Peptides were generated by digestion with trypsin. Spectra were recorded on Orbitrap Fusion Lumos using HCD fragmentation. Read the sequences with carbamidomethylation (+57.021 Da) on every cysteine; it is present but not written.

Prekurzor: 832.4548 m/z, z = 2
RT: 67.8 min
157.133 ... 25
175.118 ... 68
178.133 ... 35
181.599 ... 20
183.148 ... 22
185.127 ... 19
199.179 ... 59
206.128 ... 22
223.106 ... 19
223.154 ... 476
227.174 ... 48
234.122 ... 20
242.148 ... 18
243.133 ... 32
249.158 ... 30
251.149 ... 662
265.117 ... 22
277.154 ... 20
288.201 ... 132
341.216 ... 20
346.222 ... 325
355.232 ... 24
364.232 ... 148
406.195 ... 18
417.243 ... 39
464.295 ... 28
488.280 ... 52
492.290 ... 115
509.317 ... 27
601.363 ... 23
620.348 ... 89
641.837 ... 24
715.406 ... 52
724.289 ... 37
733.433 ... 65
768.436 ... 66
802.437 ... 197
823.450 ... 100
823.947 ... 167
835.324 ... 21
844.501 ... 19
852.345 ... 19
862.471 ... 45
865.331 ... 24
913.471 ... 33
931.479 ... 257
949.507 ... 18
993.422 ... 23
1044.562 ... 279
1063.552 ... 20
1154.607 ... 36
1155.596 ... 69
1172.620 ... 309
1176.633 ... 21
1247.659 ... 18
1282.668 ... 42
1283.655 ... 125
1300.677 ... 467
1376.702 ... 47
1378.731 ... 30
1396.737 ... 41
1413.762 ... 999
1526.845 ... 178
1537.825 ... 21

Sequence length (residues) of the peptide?
Residue count: 14.

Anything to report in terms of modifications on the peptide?
Modifications to report: none.

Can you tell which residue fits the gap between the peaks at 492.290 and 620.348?
The separation is 128.058, consistent with glutamine (Q) at residue mass 128.059.

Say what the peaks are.
175.118	y1 +R
288.201	y2 +L
417.243	y3 +E
488.280	y4 +A
601.363	y5 +L
715.406	y6 +N
802.437	y7 +S
931.479	y8 +E
1044.562	y9 +L
1172.620	y10 +Q
1300.677	y11 +Q
1413.762	y12 +L
1526.845	y13 +L
251.149	b2 +HL
364.232	b3 +L
492.290	b4 +Q
620.348	b5 +Q
733.433	b6 +L
862.471	b7 +E
949.507	b8 +S
1063.552	b9 +N
1176.633	b10 +L
1247.659	b11 +A
1376.702	b12 +E
913.471	y8-H2O
1154.607	y10-H2O
1155.596	y10-NH3
1282.668	y11-H2O
1283.655	y11-NH3
641.837	y11-H2O++
1396.737	y12-NH3
346.222	b3-H2O
223.154	a2
464.295	a4
823.450	parent-H2O++
823.947	parent-NH3++
157.133	int LA-CO
185.127	int LA
199.179	int LL-CO
227.174	int LL
242.148	int LQ
243.133	int LE
355.232	int LLQ

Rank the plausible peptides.
HLLQQLESNLAELR (99%)

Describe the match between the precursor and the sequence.
The theoretical m/z is 832.4599, which gives an error of -6.2 ppm.

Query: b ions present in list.
b2, b3, b4, b5, b6, b7, b8, b9, b10, b11 and b12.